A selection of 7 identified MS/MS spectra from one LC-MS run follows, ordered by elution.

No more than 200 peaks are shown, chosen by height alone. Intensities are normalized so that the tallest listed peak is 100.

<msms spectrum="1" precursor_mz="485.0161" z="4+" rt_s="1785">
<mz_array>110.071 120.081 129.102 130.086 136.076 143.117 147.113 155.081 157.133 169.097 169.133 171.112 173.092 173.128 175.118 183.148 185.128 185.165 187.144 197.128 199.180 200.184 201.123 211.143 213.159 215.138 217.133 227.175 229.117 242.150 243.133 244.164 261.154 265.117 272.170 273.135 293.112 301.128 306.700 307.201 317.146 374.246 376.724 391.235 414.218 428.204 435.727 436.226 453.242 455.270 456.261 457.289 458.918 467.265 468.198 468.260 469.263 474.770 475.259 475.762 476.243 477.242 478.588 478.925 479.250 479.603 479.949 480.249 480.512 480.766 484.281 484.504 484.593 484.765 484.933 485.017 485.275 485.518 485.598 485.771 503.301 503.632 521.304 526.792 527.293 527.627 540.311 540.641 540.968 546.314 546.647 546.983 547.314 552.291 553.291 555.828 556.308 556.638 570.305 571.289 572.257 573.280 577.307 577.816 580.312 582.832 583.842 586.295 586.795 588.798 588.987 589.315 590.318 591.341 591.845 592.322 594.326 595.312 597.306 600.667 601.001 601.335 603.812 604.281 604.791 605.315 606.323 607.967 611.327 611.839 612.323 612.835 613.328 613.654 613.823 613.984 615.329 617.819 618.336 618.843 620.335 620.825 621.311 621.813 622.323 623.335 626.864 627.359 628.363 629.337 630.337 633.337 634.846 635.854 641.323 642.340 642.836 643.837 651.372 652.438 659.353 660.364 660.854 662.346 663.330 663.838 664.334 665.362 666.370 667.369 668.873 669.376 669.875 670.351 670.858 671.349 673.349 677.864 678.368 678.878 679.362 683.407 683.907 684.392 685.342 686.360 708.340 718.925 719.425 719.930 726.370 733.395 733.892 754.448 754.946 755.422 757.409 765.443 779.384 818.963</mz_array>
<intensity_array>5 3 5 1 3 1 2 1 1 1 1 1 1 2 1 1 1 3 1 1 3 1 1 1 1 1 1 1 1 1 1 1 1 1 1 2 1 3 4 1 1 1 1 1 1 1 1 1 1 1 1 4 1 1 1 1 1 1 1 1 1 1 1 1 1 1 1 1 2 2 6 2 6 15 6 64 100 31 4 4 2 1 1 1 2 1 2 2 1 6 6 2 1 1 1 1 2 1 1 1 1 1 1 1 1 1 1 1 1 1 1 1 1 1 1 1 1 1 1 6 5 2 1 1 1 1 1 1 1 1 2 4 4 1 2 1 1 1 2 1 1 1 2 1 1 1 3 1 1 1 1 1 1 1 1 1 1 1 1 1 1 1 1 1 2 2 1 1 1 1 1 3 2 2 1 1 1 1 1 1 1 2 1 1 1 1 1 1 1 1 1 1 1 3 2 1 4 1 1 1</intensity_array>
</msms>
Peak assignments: 110.07 -> imm. H | 136.08 -> imm. Y | 175.12 -> y1 | 272.17 -> y2 | 273.14 -> a2 | 301.13 -> b2 | 306.70 -> y5++ | 307.20 -> y5++ 13C | 480.51 -> precursor-H2O++++ | 480.77 -> precursor-NH3++++ | 485.02 -> precursor++++ | 503.30 -> y15+++ | 503.63 -> y15+++ 13C | 546.31 -> y16+++ | 546.65 -> y16+++ 13C | 546.98 -> y16+++ 13C2 | 547.31 -> y16+++ 13C3 | 555.83 -> y10++ | 570.31 -> b11++ | 582.83 -> y11-NH3++ | 591.34 -> y11++ | 591.85 -> y11++ 13C | 597.31 -> b12-NH3++ | 600.67 -> y17+++ | 601.00 -> y17+++ 13C | 601.34 -> y17+++ 13C2 | 626.86 -> y12++ | 663.33 -> b13++ | 663.84 -> b13++ 13C | 664.33 -> b13++ 13C2 | 683.41 -> y13++ | 683.91 -> y13++ 13C | 685.34 -> b6 | 718.93 -> y14++ | 719.43 -> y14++ 13C | 719.93 -> y14++ 13C2 | 754.45 -> y15++ | 754.95 -> y15++ 13C | 818.96 -> y16++
Plausible peptides:
  HYEAALAAGVRADALRPR, 99%
Modified residues: none | Molecular formula: C84H137N29O24

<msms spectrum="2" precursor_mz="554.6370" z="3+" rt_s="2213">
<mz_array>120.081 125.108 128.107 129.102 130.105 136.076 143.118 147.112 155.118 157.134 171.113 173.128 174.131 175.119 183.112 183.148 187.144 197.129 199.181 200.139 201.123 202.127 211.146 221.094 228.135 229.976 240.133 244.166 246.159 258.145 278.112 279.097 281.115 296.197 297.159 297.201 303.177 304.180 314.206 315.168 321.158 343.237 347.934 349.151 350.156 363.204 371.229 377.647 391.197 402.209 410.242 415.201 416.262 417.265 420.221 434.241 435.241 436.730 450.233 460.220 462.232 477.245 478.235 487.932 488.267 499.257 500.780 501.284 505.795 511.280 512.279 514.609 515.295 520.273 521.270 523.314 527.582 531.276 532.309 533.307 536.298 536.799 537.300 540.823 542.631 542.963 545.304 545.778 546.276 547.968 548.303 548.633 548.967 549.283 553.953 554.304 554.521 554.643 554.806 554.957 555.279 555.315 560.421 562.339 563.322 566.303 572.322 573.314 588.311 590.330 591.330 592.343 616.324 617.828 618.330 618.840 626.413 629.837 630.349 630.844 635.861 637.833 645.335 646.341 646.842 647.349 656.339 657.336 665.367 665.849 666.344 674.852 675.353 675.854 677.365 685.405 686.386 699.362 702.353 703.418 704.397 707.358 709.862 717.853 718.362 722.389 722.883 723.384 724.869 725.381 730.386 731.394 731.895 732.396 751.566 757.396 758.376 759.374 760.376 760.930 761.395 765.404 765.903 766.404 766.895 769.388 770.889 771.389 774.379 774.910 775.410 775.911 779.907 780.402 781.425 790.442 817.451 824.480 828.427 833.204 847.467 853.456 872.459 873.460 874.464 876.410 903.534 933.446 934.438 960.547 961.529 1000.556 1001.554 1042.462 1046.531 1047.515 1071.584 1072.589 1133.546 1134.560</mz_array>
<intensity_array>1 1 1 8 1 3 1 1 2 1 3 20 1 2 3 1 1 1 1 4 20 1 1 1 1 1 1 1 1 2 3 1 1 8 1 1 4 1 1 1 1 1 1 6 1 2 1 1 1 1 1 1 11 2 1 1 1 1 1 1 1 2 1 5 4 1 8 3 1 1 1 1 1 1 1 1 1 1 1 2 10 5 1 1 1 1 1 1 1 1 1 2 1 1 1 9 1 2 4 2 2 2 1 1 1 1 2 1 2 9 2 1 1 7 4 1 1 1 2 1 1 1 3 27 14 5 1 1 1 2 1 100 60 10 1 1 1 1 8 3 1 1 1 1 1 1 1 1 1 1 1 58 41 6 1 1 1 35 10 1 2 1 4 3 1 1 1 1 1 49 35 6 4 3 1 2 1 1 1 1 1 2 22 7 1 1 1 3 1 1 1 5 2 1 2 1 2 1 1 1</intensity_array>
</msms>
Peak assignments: 136.08 -> imm. Y | 143.12 -> internal LG-CO | 171.11 -> internal LG | 173.13 -> a2 | 174.13 -> a2 13C | 175.12 -> y1 | 183.11 -> b2-H2O | 200.14 -> internal AK | 201.12 -> b2 | 202.13 -> b2 13C | 221.09 -> internal GY | 228.14 -> internal LGG | 240.13 -> internal SLG-H2O | 246.16 -> y2 | 258.15 -> internal SLG | 278.11 -> internal GGY | 296.20 -> b3-H2O | 297.20 -> b3-H2O 13C | 303.18 -> y3 | 304.18 -> y3 13C | 314.21 -> b3 | 315.17 -> internal SLGG | 349.15 -> internal GGYA | 350.16 -> internal GGYA 13C | 363.20 -> internal YAK | 371.23 -> b4 | 391.20 -> internal LGGY | 410.24 -> b5-H2O | 416.26 -> y4 | 417.27 -> y4 13C | 420.22 -> internal GYAK | 436.73 -> y10++ | 487.93 -> y16+++ | 488.27 -> y16+++ 13C | 500.78 -> y11++ | 501.28 -> y11++ 13C | 536.30 -> y12++ | 536.80 -> y12++ 13C | 537.30 -> y12++ 13C2 | 548.63 -> precursor-H2O+++ | 548.97 -> precursor-H2O+++ 13C | 588.31 -> y6 | 617.83 -> y13++ | 618.33 -> y13++ 13C | 637.83 -> y14-NH3++ | 645.34 -> y7 | 646.34 -> y14++ | 646.84 -> y14++ 13C | 647.35 -> y14++ 13C2 | 665.85 -> y15-H2O++ | 666.34 -> y15-H2O++ 13C | 674.85 -> y15++ | 675.35 -> y15++ 13C | 675.85 -> y15++ 13C2 | 702.35 -> y8 | 722.39 -> y16-H2O++ | 722.88 -> y16-NH3++ | 723.38 -> y16-NH3++ 13C | 731.39 -> y16++ | 731.90 -> y16++ 13C | 732.40 -> y16++ 13C2 | 759.37 -> y9 | 760.38 -> y9 13C | 765.90 -> y17-H2O++ | 766.40 -> y17-H2O++ 13C | 774.91 -> y17++ | 775.41 -> y17++ 13C | 775.91 -> y17++ 13C2 | 790.44 -> b8 | 872.46 -> y10 | 873.46 -> y10 13C | 874.46 -> y10 13C2 | 903.53 -> b9 | 960.55 -> b10 | 1000.56 -> y11 | 1001.55 -> y11 13C | 1071.58 -> y12 | 1072.59 -> y12 13C
Plausible peptides:
  LSLGGYAKLGGGGDLGAR, 99%
Modified residues: none | Molecular formula: C72H120N22O23

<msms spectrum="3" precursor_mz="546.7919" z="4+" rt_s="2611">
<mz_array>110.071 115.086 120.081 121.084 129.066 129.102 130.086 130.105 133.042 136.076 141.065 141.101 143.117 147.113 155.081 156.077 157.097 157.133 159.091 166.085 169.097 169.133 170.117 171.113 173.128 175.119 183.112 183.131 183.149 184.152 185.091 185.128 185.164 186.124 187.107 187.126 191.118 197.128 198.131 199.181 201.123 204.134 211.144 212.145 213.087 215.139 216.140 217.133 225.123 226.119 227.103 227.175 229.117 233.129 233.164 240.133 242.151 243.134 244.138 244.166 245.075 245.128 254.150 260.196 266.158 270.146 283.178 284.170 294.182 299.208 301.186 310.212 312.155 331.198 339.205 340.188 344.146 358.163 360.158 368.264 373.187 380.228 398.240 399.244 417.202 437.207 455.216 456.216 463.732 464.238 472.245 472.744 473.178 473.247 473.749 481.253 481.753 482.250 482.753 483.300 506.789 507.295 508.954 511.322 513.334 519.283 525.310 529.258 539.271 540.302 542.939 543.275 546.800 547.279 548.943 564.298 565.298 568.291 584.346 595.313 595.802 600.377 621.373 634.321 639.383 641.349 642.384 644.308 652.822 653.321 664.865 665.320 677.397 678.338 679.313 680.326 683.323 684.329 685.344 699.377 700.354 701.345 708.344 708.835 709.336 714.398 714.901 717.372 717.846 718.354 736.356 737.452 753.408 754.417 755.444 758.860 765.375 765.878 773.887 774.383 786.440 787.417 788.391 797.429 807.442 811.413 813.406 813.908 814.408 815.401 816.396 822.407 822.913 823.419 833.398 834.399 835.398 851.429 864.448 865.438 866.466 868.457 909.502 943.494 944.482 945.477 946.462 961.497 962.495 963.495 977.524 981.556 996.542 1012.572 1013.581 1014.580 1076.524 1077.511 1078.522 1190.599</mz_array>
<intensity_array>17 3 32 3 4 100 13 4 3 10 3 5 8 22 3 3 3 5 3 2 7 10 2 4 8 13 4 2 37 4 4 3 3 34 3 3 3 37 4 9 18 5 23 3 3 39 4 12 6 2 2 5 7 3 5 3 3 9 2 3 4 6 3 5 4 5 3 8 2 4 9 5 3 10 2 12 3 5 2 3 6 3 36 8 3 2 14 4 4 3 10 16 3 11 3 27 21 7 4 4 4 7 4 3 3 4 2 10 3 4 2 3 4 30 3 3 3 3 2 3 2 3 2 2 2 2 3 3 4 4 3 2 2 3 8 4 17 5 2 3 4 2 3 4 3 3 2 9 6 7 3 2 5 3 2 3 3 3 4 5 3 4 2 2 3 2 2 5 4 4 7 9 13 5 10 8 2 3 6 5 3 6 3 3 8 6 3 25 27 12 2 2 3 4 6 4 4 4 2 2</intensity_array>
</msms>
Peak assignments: 110.07 -> imm. H | 120.08 -> imm. F | 121.08 -> imm. F 13C | 129.10 -> y1-H2O | 130.09 -> y1-NH3 | 130.11 -> y1-H2O 13C | 136.08 -> imm. Y | 147.11 -> y1 | 215.14 -> a2 | 216.14 -> a2 13C | 225.12 -> b2-H2O | 243.13 -> b2 | 244.14 -> b2 13C | 283.18 -> internal GKP | 284.17 -> y2 | 299.21 -> internal IGK | 340.19 -> internal PLE | 344.15 -> internal DLD | 358.16 -> internal LED | 360.16 -> internal DPF | 455.22 -> internal PLED | 456.22 -> internal PLED 13C | 472.74 -> y7-NH3++ | 473.25 -> y7-NH3++ 13C | 473.75 -> y7-NH3++ 13C2 | 481.25 -> y7++ | 481.75 -> y7++ 13C | 482.25 -> y7++ 13C2 | 482.75 -> y7++ 13C3 | 595.31 -> y9++ | 644.31 -> y10-NH3++ | 652.82 -> y10++ | 653.32 -> y10++ 13C | 678.34 -> internal PFYRN | 683.32 -> internal PLEDLD | 684.33 -> internal PLEDLD 13C | 700.35 -> y5-NH3 | 708.34 -> y11-H2O++ | 708.84 -> y11-NH3++ | 709.34 -> y11-NH3++ 13C | 717.37 -> y5 | 765.38 -> y12-NH3++ | 765.88 -> y12-NH3++ 13C | 773.89 -> y12++ | 774.38 -> y12++ 13C | 813.41 -> y13-H2O++ | 813.91 -> y13-NH3++ | 814.41 -> y13-NH3++ 13C | 822.41 -> y13++ | 822.91 -> y13++ 13C | 823.42 -> y13++ 13C2 | 864.45 -> y6 | 944.48 -> y7-NH3 | 945.48 -> y7-NH3 13C | 961.50 -> y7 | 962.50 -> y16-H2O++ | 977.52 -> b9-H2O | 1076.52 -> y8
Plausible peptides:
  ELIGKPLEDLDPFYRNHK, 99%
Modified residues: none | Molecular formula: C100H154N26O29

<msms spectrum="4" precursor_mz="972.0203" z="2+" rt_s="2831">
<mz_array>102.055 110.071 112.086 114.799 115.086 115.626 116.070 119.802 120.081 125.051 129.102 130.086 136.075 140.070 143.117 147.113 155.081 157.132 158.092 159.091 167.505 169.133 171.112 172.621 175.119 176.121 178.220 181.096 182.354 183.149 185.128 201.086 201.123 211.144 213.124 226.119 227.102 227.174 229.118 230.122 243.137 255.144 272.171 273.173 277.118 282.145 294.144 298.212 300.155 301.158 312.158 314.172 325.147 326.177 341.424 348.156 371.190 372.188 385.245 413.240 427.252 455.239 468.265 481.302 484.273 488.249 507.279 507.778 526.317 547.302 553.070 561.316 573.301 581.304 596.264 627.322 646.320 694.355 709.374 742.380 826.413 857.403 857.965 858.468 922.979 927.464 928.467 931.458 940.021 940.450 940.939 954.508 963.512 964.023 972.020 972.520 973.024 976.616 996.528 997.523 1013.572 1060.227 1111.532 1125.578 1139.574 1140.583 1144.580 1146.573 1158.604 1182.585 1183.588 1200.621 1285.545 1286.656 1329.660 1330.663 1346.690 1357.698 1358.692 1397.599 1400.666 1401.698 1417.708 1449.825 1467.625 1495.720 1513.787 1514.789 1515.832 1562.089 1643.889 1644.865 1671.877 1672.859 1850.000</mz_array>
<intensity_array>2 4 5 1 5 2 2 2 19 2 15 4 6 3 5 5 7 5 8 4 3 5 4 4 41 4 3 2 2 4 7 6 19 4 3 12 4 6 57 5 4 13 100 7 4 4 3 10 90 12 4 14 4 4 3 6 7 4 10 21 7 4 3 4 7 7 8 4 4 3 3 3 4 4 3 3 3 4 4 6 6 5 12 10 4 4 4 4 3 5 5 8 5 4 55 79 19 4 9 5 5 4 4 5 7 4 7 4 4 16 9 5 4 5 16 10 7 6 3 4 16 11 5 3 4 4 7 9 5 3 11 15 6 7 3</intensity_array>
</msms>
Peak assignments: 102.06 -> imm. E | 112.09 -> imm. R-NH3 | 120.08 -> imm. F | 143.12 -> internal GL-CO | 157.13 -> internal AL-CO | 158.09 -> y1-NH3 | 171.11 -> internal GL | 175.12 -> y1 | 176.12 -> y1 13C | 185.13 -> internal AL | 201.09 -> internal EA | 201.12 -> a2 | 227.10 -> internal EP | 227.17 -> internal LL | 229.12 -> b2 | 230.12 -> b2 13C | 255.14 -> y2-NH3 | 272.17 -> y2 | 273.17 -> y2 13C | 282.15 -> b3-H2O | 298.21 -> internal ALL | 300.16 -> b3 | 301.16 -> b3 13C | 314.17 -> internal EAL | 371.19 -> internal EGLA | 385.25 -> a4 | 413.24 -> b4 | 427.25 -> internal EALL | 488.25 -> y4 | 507.28 -> y9++ | 507.78 -> y9++ 13C | 526.32 -> b5 | 627.32 -> y5-NH3 | 826.41 -> y7-NH3 | 857.97 -> y16++ | 858.47 -> y16++ 13C | 963.51 -> precursor-NH3++ | 972.02 -> precursor++ | 972.52 -> precursor++ 13C | 973.02 -> precursor++ 13C2 | 996.53 -> y9-NH3 | 997.52 -> y9-NH3 13C | 1125.58 -> y10-NH3 | 1182.59 -> y11-NH3 | 1183.59 -> y11-NH3 13C | 1329.66 -> y12-NH3 | 1330.66 -> y12-NH3 13C | 1346.69 -> y12 | 1417.71 -> y13 | 1513.79 -> y14-NH3 | 1514.79 -> y14-NH3 13C | 1643.89 -> y15 | 1671.88 -> b16
Plausible peptides:
  VEALLAFGEGLAQRSEPR, 99%
Modified residues: none | Molecular formula: C85H139N25O27

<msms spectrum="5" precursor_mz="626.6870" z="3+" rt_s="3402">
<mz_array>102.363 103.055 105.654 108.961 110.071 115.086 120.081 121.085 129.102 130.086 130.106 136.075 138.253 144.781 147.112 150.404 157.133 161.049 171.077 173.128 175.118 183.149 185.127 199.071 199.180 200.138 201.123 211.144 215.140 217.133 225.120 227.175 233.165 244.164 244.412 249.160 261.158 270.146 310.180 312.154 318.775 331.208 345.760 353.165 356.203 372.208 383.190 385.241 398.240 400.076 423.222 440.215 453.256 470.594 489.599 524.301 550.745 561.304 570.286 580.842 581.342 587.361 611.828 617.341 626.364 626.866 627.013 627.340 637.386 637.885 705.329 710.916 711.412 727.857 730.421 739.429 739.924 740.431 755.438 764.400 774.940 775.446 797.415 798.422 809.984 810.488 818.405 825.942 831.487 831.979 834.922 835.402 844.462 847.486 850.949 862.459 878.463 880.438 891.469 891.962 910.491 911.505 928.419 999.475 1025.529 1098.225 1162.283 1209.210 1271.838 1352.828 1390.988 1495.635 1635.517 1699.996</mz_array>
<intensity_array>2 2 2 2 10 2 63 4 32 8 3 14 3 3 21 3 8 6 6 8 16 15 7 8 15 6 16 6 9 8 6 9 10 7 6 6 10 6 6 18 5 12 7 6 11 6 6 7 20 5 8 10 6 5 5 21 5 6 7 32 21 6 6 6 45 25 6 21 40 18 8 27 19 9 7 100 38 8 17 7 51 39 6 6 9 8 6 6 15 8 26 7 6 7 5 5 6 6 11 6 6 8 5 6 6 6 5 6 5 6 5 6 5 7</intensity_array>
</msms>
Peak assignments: 120.08 -> imm. F | 121.09 -> imm. F 13C | 175.12 -> y1 | 199.07 -> b2-H2O | 312.15 -> b3-H2O | 383.19 -> b4-H2O | 440.22 -> b5-H2O | 524.30 -> y10++ | 580.84 -> y11++ | 581.34 -> y11++ 13C | 637.39 -> y12++ | 637.89 -> y12++ 13C | 710.92 -> y13++ | 711.41 -> y13++ 13C | 730.42 -> y14-H2O++ | 739.43 -> y14++ | 739.92 -> y14++ 13C | 740.43 -> y14++ 13C2 | 774.94 -> y15++ | 775.45 -> y15++ 13C | 831.49 -> y16++ | 844.46 -> y8-NH3
Plausible peptides:
  ESLAGFLLSVSATTRVAR, 90%
Modified residues: none | Molecular formula: C82H140N24O26

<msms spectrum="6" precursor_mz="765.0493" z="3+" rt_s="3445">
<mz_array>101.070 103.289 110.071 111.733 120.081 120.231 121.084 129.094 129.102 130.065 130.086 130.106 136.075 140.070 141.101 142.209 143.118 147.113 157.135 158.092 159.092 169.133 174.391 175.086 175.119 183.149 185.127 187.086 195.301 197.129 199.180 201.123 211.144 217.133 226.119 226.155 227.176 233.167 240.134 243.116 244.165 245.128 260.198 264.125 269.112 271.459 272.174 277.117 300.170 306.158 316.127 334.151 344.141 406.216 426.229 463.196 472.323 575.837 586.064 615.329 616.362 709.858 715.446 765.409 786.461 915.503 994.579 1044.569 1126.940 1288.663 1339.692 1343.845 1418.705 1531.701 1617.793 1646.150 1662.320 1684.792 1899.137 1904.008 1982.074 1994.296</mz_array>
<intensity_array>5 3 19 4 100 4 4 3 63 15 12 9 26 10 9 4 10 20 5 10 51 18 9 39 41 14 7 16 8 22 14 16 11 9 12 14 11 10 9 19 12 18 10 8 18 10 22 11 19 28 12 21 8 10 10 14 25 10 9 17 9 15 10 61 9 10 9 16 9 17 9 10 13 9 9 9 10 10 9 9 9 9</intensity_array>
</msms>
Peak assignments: 120.08 -> imm. F | 121.08 -> imm. F 13C | 158.09 -> y1-NH3 | 159.09 -> imm. W | 175.12 -> y1 | 306.16 -> a2 | 334.15 -> b2 | 463.20 -> b3 | 472.32 -> y4 | 709.86 -> y12++ | 715.45 -> y6 | 1044.57 -> y9 | 1418.71 -> y12
Plausible peptides:
  FWEIWLMNEEEAKDLIAR, 90%
Modified residues: none | Molecular formula: C106H157N25O30S

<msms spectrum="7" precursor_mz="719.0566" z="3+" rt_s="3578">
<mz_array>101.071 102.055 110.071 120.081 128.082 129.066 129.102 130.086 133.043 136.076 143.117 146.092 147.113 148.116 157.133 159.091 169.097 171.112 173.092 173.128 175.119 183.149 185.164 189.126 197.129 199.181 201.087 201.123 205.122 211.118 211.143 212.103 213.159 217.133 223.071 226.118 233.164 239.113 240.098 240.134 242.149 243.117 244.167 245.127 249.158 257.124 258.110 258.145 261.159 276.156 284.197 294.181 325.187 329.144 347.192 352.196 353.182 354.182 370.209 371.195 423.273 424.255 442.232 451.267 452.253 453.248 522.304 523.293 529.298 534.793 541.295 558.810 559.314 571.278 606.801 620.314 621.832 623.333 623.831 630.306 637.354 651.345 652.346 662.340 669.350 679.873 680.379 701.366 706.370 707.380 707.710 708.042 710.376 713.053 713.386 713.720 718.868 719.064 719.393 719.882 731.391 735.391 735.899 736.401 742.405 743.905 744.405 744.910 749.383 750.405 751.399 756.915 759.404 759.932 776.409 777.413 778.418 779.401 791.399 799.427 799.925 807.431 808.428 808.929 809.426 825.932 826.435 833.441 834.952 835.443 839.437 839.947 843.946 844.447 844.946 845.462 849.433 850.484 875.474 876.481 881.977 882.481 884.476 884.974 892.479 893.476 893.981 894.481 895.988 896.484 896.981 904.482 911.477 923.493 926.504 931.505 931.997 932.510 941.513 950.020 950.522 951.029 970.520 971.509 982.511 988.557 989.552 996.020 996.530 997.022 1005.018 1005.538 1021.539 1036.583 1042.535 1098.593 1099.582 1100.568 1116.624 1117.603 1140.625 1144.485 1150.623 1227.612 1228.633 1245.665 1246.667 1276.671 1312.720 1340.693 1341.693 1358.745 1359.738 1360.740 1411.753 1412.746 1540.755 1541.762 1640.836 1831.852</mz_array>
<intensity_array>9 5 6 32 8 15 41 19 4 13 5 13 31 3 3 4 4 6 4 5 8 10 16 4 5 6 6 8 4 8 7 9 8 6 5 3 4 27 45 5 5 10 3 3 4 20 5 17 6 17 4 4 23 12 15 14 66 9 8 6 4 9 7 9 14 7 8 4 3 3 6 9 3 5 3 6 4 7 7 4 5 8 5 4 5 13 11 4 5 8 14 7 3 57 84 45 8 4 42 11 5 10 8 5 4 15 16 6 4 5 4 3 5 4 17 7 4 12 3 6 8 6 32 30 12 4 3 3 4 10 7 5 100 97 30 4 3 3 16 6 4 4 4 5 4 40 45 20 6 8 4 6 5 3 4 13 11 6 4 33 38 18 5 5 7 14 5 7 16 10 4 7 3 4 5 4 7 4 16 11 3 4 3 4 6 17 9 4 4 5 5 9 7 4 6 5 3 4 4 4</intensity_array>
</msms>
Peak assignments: 101.07 -> a1 | 102.06 -> imm. E | 129.10 -> y1-H2O | 130.09 -> y1-NH3 | 133.04 -> imm. C(cam) | 143.12 -> internal VA-CO | 147.11 -> y1 | 148.12 -> y1 13C | 171.11 -> internal VA | 173.09 -> internal AE-CO | 185.16 -> internal LV-CO | 201.09 -> internal AE | 213.16 -> internal LV | 239.11 -> b2-H2O | 240.10 -> b2-NH3 | 242.15 -> internal QL | 257.12 -> b2 | 258.11 -> internal EQ | 258.15 -> y2-H2O | 276.16 -> y2 | 284.20 -> internal LVA | 329.14 -> internal AEQ | 347.19 -> y3 | 352.20 -> b3-H2O | 353.18 -> b3-NH3 | 354.18 -> b3-NH3 13C | 370.21 -> b3 | 371.20 -> internal EQL | 442.23 -> internal AEQL | 451.27 -> b4-H2O | 452.25 -> b4-NH3 | 522.30 -> b5-H2O | 523.29 -> b5-NH3 | 558.81 -> y9++ | 559.31 -> y9++ 13C | 620.31 -> y5 | 623.33 -> y10++ | 623.83 -> y10++ 13C | 651.35 -> b6-H2O | 652.35 -> b6-H2O 13C | 669.35 -> b6 | 679.87 -> y11++ | 680.38 -> y11++ 13C | 713.05 -> precursor-H2O+++ | 713.39 -> precursor-NH3+++ | 713.72 -> precursor-NH3+++ 13C | 735.39 -> y12-NH3++ | 735.90 -> y12-NH3++ 13C | 736.40 -> y12-NH3++ 13C2 | 743.91 -> y12++ | 744.41 -> y12++ 13C | 744.91 -> y12++ 13C2 | 776.41 -> y6 | 777.41 -> y6 13C | 778.42 -> y6 13C2 | 779.40 -> b7-H2O | 799.43 -> y13-H2O++ | 799.93 -> y13-NH3++ | 808.43 -> y13++ | 808.93 -> y13++ 13C | 809.43 -> y13++ 13C2 | 834.95 -> y14-H2O++ | 835.44 -> y14-NH3++ | 839.44 -> b14-H2O++ | 843.95 -> y14++ | 844.45 -> y14++ 13C | 844.95 -> y14++ 13C2 | 875.47 -> y7 | 876.48 -> y7 13C | 884.48 -> y15-H2O++ | 884.97 -> y15-H2O++ 13C | 892.48 -> b8-H2O | 893.48 -> y15++ | 893.98 -> y15++ 13C | 894.48 -> y15++ 13C2 | 895.99 -> b15-H2O++ | 896.48 -> b15-NH3++ | 896.98 -> b15-NH3++ 13C | 931.51 -> b16-H2O++ | 941.51 -> y16-NH3++ | 950.02 -> y16++ | 950.52 -> y16++ 13C | 951.03 -> y16++ 13C2 | 988.56 -> y8 | 989.55 -> y8 13C | 996.02 -> b17-H2O++ | 996.53 -> b17-H2O++ 13C | 1005.02 -> b17++ | 1005.54 -> y17-NH3++ | 1021.54 -> b9-H2O | 1098.59 -> y9-H2O | 1099.58 -> y9-NH3 | 1116.62 -> y9 | 1228.63 -> y10-NH3 | 1245.67 -> y10 | 1246.67 -> y10 13C | 1358.75 -> y11 | 1359.74 -> y11 13C | 1360.74 -> y11 13C2
Plausible peptides:
  QQLVAEQLEQLVRC[+57.0215]LAEK, 99%
Modified residues: carbamidomethylation on C14 | Molecular formula: C92H159N27O30S

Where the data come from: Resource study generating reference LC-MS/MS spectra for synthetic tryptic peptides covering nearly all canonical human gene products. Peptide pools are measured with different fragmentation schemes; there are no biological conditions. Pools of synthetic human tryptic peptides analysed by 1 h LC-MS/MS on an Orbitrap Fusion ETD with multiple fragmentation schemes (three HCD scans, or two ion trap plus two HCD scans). Experimental condition: run type: standard. Which fragmentation method? HCD. These are synthetic peptides, not a digest.